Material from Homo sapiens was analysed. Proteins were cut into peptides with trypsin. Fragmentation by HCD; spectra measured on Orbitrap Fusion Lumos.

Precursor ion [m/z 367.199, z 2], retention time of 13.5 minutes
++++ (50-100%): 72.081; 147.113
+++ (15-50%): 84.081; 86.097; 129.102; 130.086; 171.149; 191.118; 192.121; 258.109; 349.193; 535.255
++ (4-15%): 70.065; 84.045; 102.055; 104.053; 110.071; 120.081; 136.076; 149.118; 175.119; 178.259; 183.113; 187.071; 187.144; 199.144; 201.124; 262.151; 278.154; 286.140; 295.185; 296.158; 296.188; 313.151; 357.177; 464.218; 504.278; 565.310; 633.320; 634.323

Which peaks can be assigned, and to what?
147.113 y1; 278.154 y2; 349.193 y3; 464.218 y4; 535.255 y5; 634.323 y6; 199.144 b2; 129.102 y1-H2O; 130.086 y1-NH3; 171.149 a2; 187.071 internal AD; 258.109 internal ADA; 286.140 internal VAD; 357.177 internal VADA; 72.081 immonium V; 84.081 immonium K-NH3; 104.053 immonium M

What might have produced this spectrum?
1. VVADAMK - firm

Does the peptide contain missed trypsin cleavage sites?
No missed sites.